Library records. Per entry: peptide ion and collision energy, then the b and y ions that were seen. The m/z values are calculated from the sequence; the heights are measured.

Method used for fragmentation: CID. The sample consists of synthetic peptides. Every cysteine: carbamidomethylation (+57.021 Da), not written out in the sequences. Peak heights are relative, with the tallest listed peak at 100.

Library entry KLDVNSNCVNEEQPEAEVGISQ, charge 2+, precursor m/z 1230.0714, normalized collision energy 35
347.193 1 y3
357.213 1 b3
404.214 2 y4
456.282 2 b4
503.282 7 y5
570.325 1 b5
632.325 4 y6
637.296 2 b11 2+
657.357 1 b6
703.362 3 y7
771.400 3 b7
814.373 1 b14 2+
832.405 1 y8
878.894 1 b15 2+
914.413 2 b16 2+
929.457 61 y9
931.430 6 b8
978.934 5 b17 2+
1028.468 8 b18 2+
1030.499 20 b9
1057.516 26 y10
1113.521 45 b20 2+
1144.542 10 b10
1157.037 17 b21 2+
1186.559 5 y11
1273.584 14 b11
1315.601 4 y12
1402.627 29 b12
1429.644 10 y13
1528.713 2 y14
1530.685 100 b13
1627.738 1 b14
1688.743 2 y15
1756.781 8 b15
1802.786 2 y16
1827.818 12 b16
1889.818 2 y17
1956.860 12 b17

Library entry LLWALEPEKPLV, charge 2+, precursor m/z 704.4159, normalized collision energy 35
227.175 2 b2
231.170 1 y2
328.223 23 y3
341.710 1 y6 2+
413.255 6 b3
456.318 8 y4
484.292 21 b4
498.292 1 y9 2+
585.361 2 y5
589.334 13 b10 2+
591.332 21 y10 2+
597.376 27 b5
645.876 17 b11 2+
647.874 2 y11 2+
682.413 100 y6
726.419 62 b6
811.456 32 y7
823.471 1 b7
924.540 17 y8
952.514 5 b8
995.577 8 y9
1080.609 30 b9
1177.662 1 b10
1181.656 5 y10
1290.746 3 b11
1294.741 1 y11

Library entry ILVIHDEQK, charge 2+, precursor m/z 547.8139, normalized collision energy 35
227.175 48 b2
260.124 1 y4 2+
275.171 14 y2
326.244 34 b3
328.654 11 y5 2+
346.211 1 b6 2+
385.196 9 y6 2+
404.214 9 y3
410.732 1 b7 2+
434.730 100 y7 2+
439.328 4 b4
474.761 1 b8 2+
491.272 65 y8 2+
519.241 27 y4
576.387 11 b5
656.300 75 y5
691.414 17 b6
769.384 87 y6
820.456 37 b7
868.452 96 y7
948.515 15 b8
981.536 5 y8

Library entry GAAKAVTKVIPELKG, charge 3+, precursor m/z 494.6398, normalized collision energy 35
159.113 1 y3 2+
200.103 4 b3
200.121 4 b5 2+
204.134 4 y2
249.655 1 b6 2+
272.160 8 y5 2+
300.179 1 b7 2+
317.218 33 y3
328.198 2 b4
328.703 6 y6 2+
364.227 3 b8 2+
378.237 1 y7 2+
399.235 11 b5
413.761 22 b9 2+
442.284 13 y8 2+
446.261 3 y4
470.303 50 b10 2+
498.303 5 b6
542.342 3 y10 2+
543.314 100 y5
577.861 12 y11 2+
583.351 73 b12 2+
599.351 19 b7
639.893 38 b13 2+
641.908 7 y12 2+
656.398 26 y6
677.427 14 y13 2+
727.446 18 b8
755.466 15 y7
826.515 5 b9
883.561 1 y8
939.599 5 b10
984.609 1 y9
1083.677 1 y10
1154.714 1 y11

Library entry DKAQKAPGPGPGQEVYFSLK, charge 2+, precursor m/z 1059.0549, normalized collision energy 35
315.166 1 b3
347.229 2 y3
443.225 2 b4
494.297 2 y4
524.283 1 b11 2+
571.320 6 b5
584.306 1 y10 2+
642.357 16 b6
657.361 5 y5
661.343 1 y12 2+
681.344 1 b14 2+
689.854 1 y13 2+
730.878 2 b15 2+
738.380 3 y14 2+
739.410 3 b7
756.429 7 y6
796.431 4 b8
812.410 2 b16 2+
837.946 2 y16 2+
885.472 3 y7
885.944 4 b17 2+
893.484 5 b9
901.975 5 y17 2+
929.460 7 b18 2+
937.494 14 y18 2+
950.505 5 b10
986.002 17 b19 2+
1001.541 73 y19 2+
1013.530 2 y8
1047.558 2 b11
1070.552 1 y9
1104.580 1 b12
1167.604 6 y10
1224.626 2 y11
1232.638 3 b13
1321.679 11 y12
1361.681 2 b14
1378.700 12 y13
1460.749 6 b15
1475.753 100 y14
1546.790 23 y15
1623.812 3 b16
1674.885 3 y16
1770.881 3 b17
1802.944 1 y17
1857.913 1 b18
1873.981 1 y18
1970.997 1 b19

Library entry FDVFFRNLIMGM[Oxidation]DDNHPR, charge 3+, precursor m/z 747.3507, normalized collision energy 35
262.140 5 y4 2+
263.103 10 b2
272.172 46 y2
319.654 2 y5 2+
362.171 13 b3
377.167 6 y6 2+
409.231 9 y3
450.685 10 y7 2+
479.196 20 y8 2+
509.239 5 b4
520.272 33 b8 2+
523.274 18 y4
544.716 47 y9 2+
576.814 8 b9 2+
601.258 41 y10 2+
638.300 33 y5
642.334 12 b10 2+
656.308 13 b5
657.800 20 y11 2+
753.327 12 y6
792.872 10 y13 2+
801.876 6 b13 2+
812.409 16 b6
859.389 6 b14 2+
866.406 15 y14 2+
900.363 22 y7
916.411 11 b15 2+
926.452 11 b7
939.941 40 y15 2+
957.384 72 y8
984.940 100 b16 2+
989.475 30 y16 2+
1033.467 9 b17 2+
1039.536 40 b8
1046.988 12 y17 2+
1088.425 63 y9
1152.620 46 b9
1201.509 8 y10
1283.661 18 b10
1314.593 1 y11
1340.682 6 b11
1487.717 1 b12
1602.744 3 b13
1717.771 4 b14
1831.814 1 b15

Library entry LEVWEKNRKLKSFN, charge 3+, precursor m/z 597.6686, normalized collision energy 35
243.134 16 b2
248.132 1 y4 2+
280.129 1 y2
342.202 3 b3
367.161 1 y3
368.721 1 y6 2+
393.213 1 b6 2+
446.772 2 y7 2+
450.235 1 b7 2+
495.256 3 y4
503.793 3 y8 2+
528.282 6 b4
528.285 6 b8 2+
567.841 14 y9 2+
592.333 1 b9 2+
608.340 2 y5
632.362 7 y10 2+
648.875 2 b10 2+
657.324 3 b5
712.922 6 b11 2+
725.402 30 y11 2+
736.435 2 y6
756.438 2 b12 2+
774.936 100 y12 2+
785.419 1 b6
829.972 18 b13 2+
839.457 22 y13 2+
892.536 1 y7
899.462 1 b7
1006.579 1 y8
1055.563 1 b8
1134.674 1 y9
1183.658 1 b9
1263.717 1 y10
1296.742 1 b10

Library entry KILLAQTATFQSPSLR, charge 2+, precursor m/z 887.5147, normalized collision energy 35
288.203 1 y2
355.270 5 b3
375.235 4 y3
420.271 1 b8 2+
468.251 13 y8 2+
468.354 13 b4
472.288 45 y4
503.769 2 y9 2+
539.392 30 b5
544.329 3 b10 2+
554.293 4 y10 2+
559.320 69 y5
608.358 2 b11 2+
651.874 8 b12 2+
653.841 4 y12 2+
667.450 25 b6
687.378 51 y6
700.401 6 b13 2+
710.383 7 y13 2+
766.925 10 y14 2+
768.498 22 b7
800.459 11 b15 2+
823.467 38 y15 2+
834.447 100 y7
839.535 34 b8
935.495 79 y8
940.583 28 b9
1006.532 79 y9
1087.651 27 b10
1107.579 90 y10
1215.710 42 b11
1235.638 86 y11
1302.742 27 b12
1306.675 93 y12
1419.759 30 y13
1486.826 2 b14
1532.843 22 y14
1599.911 12 b15
1645.927 6 y15

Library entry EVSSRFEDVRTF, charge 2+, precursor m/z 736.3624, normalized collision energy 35
229.118 1 b2
267.134 1 y2
316.150 1 b3
403.182 1 b4
418.201 1 b7 2+
423.235 4 y3
457.224 1 y7 2+
522.303 100 y4
525.249 1 b9 2+
535.275 1 y8 2+
559.283 2 b5
578.791 1 y9 2+
603.299 5 b10 2+
622.307 2 y10 2+
637.330 4 y5
653.823 8 b11 2+
706.352 3 b6
766.373 1 y6
835.394 3 b7
913.441 3 y7
950.421 90 b8
1049.490 1 b9
1069.542 1 y8
1156.575 1 y9
1243.607 1 y10
1306.639 1 b11

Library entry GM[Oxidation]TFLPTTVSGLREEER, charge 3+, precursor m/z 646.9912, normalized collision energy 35
205.064 6 b2
217.106 1 y3 2+
304.162 4 y2
306.112 4 b3
416.220 1 y6 2+
433.204 1 y3
444.730 1 y7 2+
453.180 3 b4
488.246 1 y8 2+
537.781 1 y9 2+
562.247 1 y4
566.264 7 b5
588.304 2 y10 2+
638.828 7 y11 2+
663.317 1 b6
687.355 100 y12 2+
689.363 1 b13 2+
743.897 54 y13 2+
753.885 4 b14 2+
817.431 84 y14 2+
818.406 23 b15 2+
831.432 2 y6
865.412 1 b8
867.955 85 y15 2+
882.927 1 b16 2+
888.453 1 y7
941.472 1 y16 2+
964.481 1 b9
1051.513 1 b10
1074.554 1 y9
1108.534 1 b11
1175.601 1 y10

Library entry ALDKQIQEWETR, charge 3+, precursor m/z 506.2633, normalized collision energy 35
175.119 2 y1
185.128 31 b2
203.108 1 y3 2+
214.629 1 b4 2+
276.167 24 y2
278.658 1 b5 2+
296.148 12 y4 2+
300.155 7 b3
360.669 1 y5 2+
405.209 48 y3
428.250 6 b4
481.241 8 y7 2+
556.790 48 b9 2+
591.289 72 y4
609.317 13 y9 2+
621.312 10 b10 2+
666.831 8 y10 2+
669.393 39 b6
671.836 5 b11 2+
720.331 100 y5
723.373 16 y11 2+
797.452 16 b7
848.390 8 y6
926.494 16 b8
961.474 1 y7
1089.532 1 y8
1112.573 1 b9
1241.616 1 b10